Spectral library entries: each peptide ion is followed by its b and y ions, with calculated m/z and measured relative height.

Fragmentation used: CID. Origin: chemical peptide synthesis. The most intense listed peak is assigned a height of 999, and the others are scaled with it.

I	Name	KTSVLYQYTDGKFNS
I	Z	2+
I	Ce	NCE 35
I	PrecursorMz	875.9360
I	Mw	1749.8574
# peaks
317.182 78 (b_3)
367.161 85 (y_3)
416.250 78 (b_4)
466.211 22 (y_8^2)
492.263 13 (b_8^2)
495.256 64 (y_4)
529.334 280 (b_5)
530.241 47 (y_9^2)
552.278 608 (y_5)
600.301 41 (b_10^2)
667.305 183 (y_6)
668.314 57 (y_11^2)
692.398 511 (b_6)
717.849 21 (y_12^2)
761.365 73 (y_13^2)
766.393 936 (b_13^2)
768.352 353 (y_7)
811.888 184 (y_14^2)
820.456 497 (b_7)
823.415 953 (b_14^2)
931.416 558 (y_8)
983.520 375 (b_8)
1059.474 251 (y_9)
1084.567 267 (b_9)
1199.594 999 (b_10)
1222.537 728 (y_10)
1256.616 180 (b_11)
1335.622 398 (y_11)
1384.711 346 (b_12)
1434.690 75 (y_12)
1521.722 136 (y_13)
1531.779 38 (b_13)
1622.770 172 (y_14)

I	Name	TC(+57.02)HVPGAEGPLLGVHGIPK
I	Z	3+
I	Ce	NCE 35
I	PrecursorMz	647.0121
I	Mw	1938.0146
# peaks
200.076 7 (b_3^2)
244.166 130 (y_2)
249.610 2 (b_4^2)
262.086 34 (b_2)
276.169 11 (y_5^2)
298.136 7 (b_5^2)
326.647 8 (b_6^2)
354.214 17 (y_7^2)
357.250 20 (y_3)
362.166 4 (b_7^2)
399.145 134 (b_3)
410.756 29 (y_8^2)
414.271 49 (y_4)
455.198 17 (b_9^2)
467.298 12 (y_9^2)
498.213 281 (b_4)
503.724 39 (b_10^2)
515.824 66 (y_10^2)
544.335 114 (y_11^2)
551.330 85 (y_5)
560.266 335 (b_11^2)
595.266 31 (b_5)
616.808 90 (b_12^2)
650.398 5 (y_6)
652.287 5 (b_6)
672.885 21 (y_14^2)
694.853 14 (b_14^2)
707.420 307 (y_7)
721.412 999 (y_15^2)
723.324 36 (b_7)
763.383 66 (b_15^2)
770.946 172 (y_16^2)
791.893 73 (b_16^2)
820.504 98 (y_8)
839.475 339 (y_17^2)
848.435 468 (b_17^2)
852.367 54 (b_8)
896.962 20 (b_18^2)
909.388 57 (b_9)
919.491 10 (y_18^2)
933.588 16 (y_9)
1006.441 3 (b_10)
1030.641 31 (y_10)
1087.662 23 (y_11)
1119.525 23 (b_11)
1216.705 3 (y_12)
1232.609 9 (b_12)
1289.631 2 (b_13)
1344.763 1 (y_14)
1388.699 3 (b_14)
1441.816 16 (y_15)

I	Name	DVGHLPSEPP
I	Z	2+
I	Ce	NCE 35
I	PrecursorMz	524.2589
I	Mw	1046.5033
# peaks
213.123 464 (y_2)
215.103 6 (b_2)
272.124 1 (b_3)
310.164 1 (b_6^2)
342.166 6 (y_3)
353.680 1 (b_7^2)
409.183 10 (b_4)
417.211 2 (y_8^2)
418.201 3 (b_8^2)
429.198 2 (y_4)
466.727 295 (b_9^2)
466.745 295 (y_9^2)
619.320 6 (b_6)
639.335 5 (y_6)
706.352 21 (b_7)
776.394 1 (y_7)
833.415 23 (y_8)
835.394 999 (b_8)
932.447 15 (b_9)
932.484 15 (y_9)

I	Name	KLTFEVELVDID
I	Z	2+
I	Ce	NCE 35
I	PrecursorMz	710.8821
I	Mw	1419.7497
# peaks
242.186 14 (b_2)
247.129 48 (y_2)
343.234 26 (b_3)
362.156 39 (y_3)
424.232 30 (b_7^2)
461.224 28 (y_4)
490.302 52 (b_4)
530.308 71 (b_9^2)
574.308 260 (y_5)
587.821 814 (b_10^2)
619.345 136 (b_5)
644.363 999 (b_11^2)
703.351 62 (y_6)
718.413 62 (b_6)
802.419 47 (y_7)
847.456 114 (b_7)
931.462 38 (y_8)
960.540 78 (b_8)
1059.609 293 (b_9)
1078.530 38 (y_9)
1174.635 385 (b_10)
1179.578 40 (y_10)
1287.719 7 (b_11)
1292.662 36 (y_11)

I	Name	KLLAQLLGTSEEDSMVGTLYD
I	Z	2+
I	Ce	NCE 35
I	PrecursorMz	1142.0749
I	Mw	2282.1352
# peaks
355.270 56 (b_3)
410.192 90 (y_3)
426.307 159 (b_4)
511.240 72 (y_4)
513.321 35 (b_10^2)
554.366 177 (b_5)
568.261 266 (y_5)
642.364 21 (b_12^2)
667.330 627 (y_6)
667.450 627 (b_6)
743.393 53 (b_14^2)
780.534 999 (b_7)
798.370 162 (y_7)
837.556 238 (b_8)
858.448 113 (b_16^2)
885.402 161 (y_8)
937.482 437 (b_18^2)
938.603 885 (b_9)
994.024 230 (b_19^2)
1000.429 81 (y_9)
1025.635 203 (b_10)
1075.556 783 (b_20^2)
1129.472 72 (y_10)
1154.678 112 (b_11)
1258.514 92 (y_11)
1283.721 208 (b_12)
1345.546 309 (y_12)
1398.747 322 (b_13)
1446.594 119 (y_13)
1485.780 243 (b_14)
1503.616 515 (y_14)
1616.700 595 (y_15)
1616.820 595 (b_15)
1715.888 983 (b_16)
1729.784 57 (y_16)
1772.910 160 (b_17)
1857.842 43 (y_17)
1873.958 111 (b_18)
1928.879 86 (y_18)
1987.042 21 (b_19)

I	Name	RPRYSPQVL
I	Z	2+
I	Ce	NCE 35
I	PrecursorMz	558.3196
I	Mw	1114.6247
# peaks
231.170 80 (y_2)
254.161 133 (b_2)
287.166 3 (b_4^2)
330.682 28 (b_5^2)
359.229 18 (y_3)
379.209 87 (b_6^2)
410.262 73 (b_3)
443.238 999 (b_7^2)
456.282 161 (y_4)
480.269 16 (y_8^2)
492.772 595 (b_8^2)
543.314 336 (y_5)
573.326 27 (b_4)
660.358 36 (b_5)
706.377 13 (y_6)
757.410 20 (b_6)
862.478 130 (y_7)
885.469 67 (b_7)
959.531 241 (y_8)
984.537 7 (b_8)

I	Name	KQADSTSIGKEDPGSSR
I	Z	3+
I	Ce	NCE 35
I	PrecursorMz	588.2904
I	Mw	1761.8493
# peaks
175.095 2 (y_3^2)
175.119 2 (y_1)
222.116 10 (b_4^2)
252.132 18 (y_5^2)
257.161 9 (b_2)
262.151 7 (y_2)
316.156 1 (b_6^2)
328.198 7 (b_3)
349.183 4 (y_3)
374.167 3 (y_7^2)
406.204 14 (y_4)
438.215 20 (y_8^2)
443.225 43 (b_4)
444.725 3 (b_9^2)
466.725 67 (y_9^2)
503.257 999 (y_5)
508.772 6 (b_10^2)
523.267 25 (y_10^2)
530.257 7 (b_5)
566.783 20 (y_11^2)
573.293 39 (b_11^2)
617.307 13 (y_12^2)
618.284 59 (y_6)
630.807 468 (b_12^2)
631.305 383 (b_6)
660.823 123 (y_13^2)
679.333 4 (b_13^2)
707.844 5 (b_14^2)
718.337 97 (b_7)
747.327 114 (y_7)
751.360 8 (b_15^2)
753.855 307 (y_15^2)
817.884 549 (y_16^2)
831.421 73 (b_8)
875.422 21 (y_8)
888.442 39 (b_9)
932.443 65 (y_9)
1016.537 10 (b_10)
1045.527 6 (y_10)
1132.559 74 (y_11)
1233.607 2 (y_12)
1260.607 3 (b_12)
1320.639 1 (y_13)
1435.666 1 (y_14)

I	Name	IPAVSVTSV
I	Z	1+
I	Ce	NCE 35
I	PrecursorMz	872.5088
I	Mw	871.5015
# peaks
282.181 97 (b_3)
306.166 47 (y_3)
381.250 316 (b_4)
405.234 25 (y_4)
468.282 278 (b_5)
492.266 77 (y_5)
567.350 999 (b_6)
591.335 178 (y_6)
662.372 32 (y_7)
668.398 768 (b_7)
755.430 293 (b_8)
759.425 294 (y_8)

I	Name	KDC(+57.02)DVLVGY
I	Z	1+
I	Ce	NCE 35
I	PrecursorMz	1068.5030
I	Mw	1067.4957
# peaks
338.171 1 (y_3)
404.160 17 (b_3)
451.255 3 (y_4)
519.187 84 (b_4)
550.324 3 (y_5)
618.255 145 (b_5)
665.350 1 (y_6)
731.339 263 (b_6)
825.381 14 (y_7)
830.408 999 (b_7)
887.429 207 (b_8)
940.408 5 (y_8)

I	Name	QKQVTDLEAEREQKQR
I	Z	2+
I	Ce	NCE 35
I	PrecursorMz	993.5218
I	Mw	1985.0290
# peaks
303.178 22 (y_2)
385.219 22 (b_3)
431.272 38 (y_3)
484.288 17 (b_4)
507.267 9 (b_9^2)
522.781 77 (y_8^2)
559.331 291 (y_4)
571.788 9 (b_10^2)
585.336 20 (b_5)
587.302 7 (y_9^2)
643.844 999 (y_10^2)
688.374 174 (y_5)
700.362 144 (b_6)
701.358 119 (y_11^2)
714.360 5 (b_12^2)
751.882 79 (y_12^2)
778.389 32 (b_13^2)
801.416 119 (y_13^2)
813.446 16 (b_7)
842.437 22 (b_14^2)
844.475 359 (y_6)
865.445 294 (y_14^2)
906.466 189 (b_15^2)
929.492 96 (y_15^2)
942.489 83 (b_8)
973.517 21 (y_7)
1013.526 9 (b_9)
1044.554 267 (y_8)
1142.569 60 (b_10)
1173.597 33 (y_9)
1286.681 973 (y_10)
1298.670 32 (b_11)
1401.708 39 (y_11)
1427.713 100 (b_12)
1502.756 12 (y_12)
1555.771 19 (b_13)
1601.824 3 (y_13)
1683.866 27 (b_14)
1729.883 3 (y_14)
1811.925 62 (b_15)

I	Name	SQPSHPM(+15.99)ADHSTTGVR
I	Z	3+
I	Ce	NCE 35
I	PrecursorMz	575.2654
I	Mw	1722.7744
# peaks
175.119 1 (y_1)
216.098 53 (b_2)
269.124 1 (b_5^2)
313.151 2 (b_3)
331.209 1 (y_3)
379.201 11 (y_7^2)
391.169 1 (b_7^2)
400.183 1 (b_4)
426.687 1 (b_8^2)
432.257 2 (y_4)
436.715 1 (y_8^2)
472.233 2 (y_9^2)
533.304 33 (y_5)
537.242 8 (b_5)
545.751 4 (y_10^2)
552.730 17 (b_10^2)
594.277 45 (y_11^2)
620.336 13 (y_6)
646.770 1 (b_12^2)
662.807 18 (y_12^2)
697.294 3 (b_13^2)
725.804 1 (b_14^2)
754.849 999 (y_14^2)
757.395 14 (y_7)
781.330 1 (b_7)
818.878 1 (y_15^2)
852.367 1 (b_8)
872.422 1 (y_8)
943.459 1 (y_9)
967.394 4 (b_9)
1187.547 5 (y_11)

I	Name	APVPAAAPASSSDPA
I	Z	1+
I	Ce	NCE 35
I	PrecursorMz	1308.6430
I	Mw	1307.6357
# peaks
436.255 13 (b_5)
507.293 17 (b_6)
563.231 3 (y_6)
578.330 81 (b_7)
634.268 1 (y_7)
675.382 7 (b_8)
731.321 260 (y_8)
746.420 45 (b_9)
802.358 62 (y_9)
833.452 41 (b_10)
873.395 24 (y_10)
920.484 36 (b_11)
944.432 3 (y_11)
1007.516 41 (b_12)
1041.485 409 (y_12)
1122.543 999 (b_13)
1140.553 29 (y_13)
1219.595 11 (b_14)
1237.606 10 (y_14)

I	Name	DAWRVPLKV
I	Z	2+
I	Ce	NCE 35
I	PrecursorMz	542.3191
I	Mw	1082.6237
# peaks
187.071 23 (b_2)
228.663 28 (y_4^2)
246.181 123 (y_2)
265.130 2 (b_4^2)
278.197 3 (y_5^2)
314.664 4 (b_5^2)
356.247 3 (y_6^2)
359.265 13 (y_3)
363.190 40 (b_6^2)
373.151 13 (b_3)
419.732 23 (b_7^2)
449.287 87 (y_7^2)
456.318 185 (y_4)
483.780 137 (b_8^2)
484.806 332 (y_8^2)
529.252 120 (b_4)
555.386 42 (y_5)
628.320 392 (b_5)
711.488 50 (y_6)
725.373 25 (b_6)
838.457 999 (b_7)
897.567 37 (y_7)
966.552 43 (b_8)
968.604 6 (y_8)